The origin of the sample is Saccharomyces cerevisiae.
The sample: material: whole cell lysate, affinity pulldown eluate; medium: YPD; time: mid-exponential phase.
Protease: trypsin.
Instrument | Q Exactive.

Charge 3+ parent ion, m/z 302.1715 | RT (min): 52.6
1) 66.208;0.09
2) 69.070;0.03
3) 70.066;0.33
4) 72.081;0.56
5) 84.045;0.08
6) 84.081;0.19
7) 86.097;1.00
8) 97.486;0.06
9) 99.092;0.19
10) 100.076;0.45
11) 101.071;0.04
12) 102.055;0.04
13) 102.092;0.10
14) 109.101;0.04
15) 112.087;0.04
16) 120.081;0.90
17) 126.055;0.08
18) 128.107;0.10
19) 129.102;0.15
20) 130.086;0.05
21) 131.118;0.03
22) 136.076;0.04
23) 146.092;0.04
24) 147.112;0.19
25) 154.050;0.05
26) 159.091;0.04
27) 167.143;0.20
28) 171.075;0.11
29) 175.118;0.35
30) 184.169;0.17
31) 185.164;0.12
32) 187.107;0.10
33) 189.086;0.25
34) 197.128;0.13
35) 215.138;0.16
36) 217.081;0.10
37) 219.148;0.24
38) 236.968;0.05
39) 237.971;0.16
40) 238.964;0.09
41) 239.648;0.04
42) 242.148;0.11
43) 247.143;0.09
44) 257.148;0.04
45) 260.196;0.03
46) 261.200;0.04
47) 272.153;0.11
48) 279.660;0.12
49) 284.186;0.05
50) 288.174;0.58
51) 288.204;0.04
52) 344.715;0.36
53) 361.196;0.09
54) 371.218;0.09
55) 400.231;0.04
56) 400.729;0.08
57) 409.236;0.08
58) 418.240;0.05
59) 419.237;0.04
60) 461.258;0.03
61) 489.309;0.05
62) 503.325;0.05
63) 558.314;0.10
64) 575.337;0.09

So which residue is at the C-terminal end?
Arginine, written R.

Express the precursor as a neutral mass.
In daltons, 903.493, from (m/z − 1.00728) × 3.

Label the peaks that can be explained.
175.118 (y1); 239.648 (y3^2+); 575.337 (y4); 288.174 (y4^2+); 344.715 (y5^2+); 409.236 (y6^2+); 217.081 (b2); 461.258 (y3-NH3); 558.314 (y4-NH3); 279.660 (y4-NH3^2+); 400.231 (y6-H2O^2+); 189.086 (a2); 70.066 (imm P); 84.045 (imm E-H2O); 86.097 (imm L/I); 102.055 (imm E); 112.087 (imm R-NH3); 120.081 (imm F)

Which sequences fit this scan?
SEIPFRR, 99%

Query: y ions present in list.
y1, y3, y4, y5 and y6.

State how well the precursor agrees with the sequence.
Theoretical m/z = 302.1715, thus error = 0.0 ppm.

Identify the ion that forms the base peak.
You are looking at imm L/I at m/z 86.097, which corresponds to the immonium ion of leucine or isoleucine.

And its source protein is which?
E3 ubiquitin-protein ligase listerin (RKR1, Q04781), residues 1556 to 1562.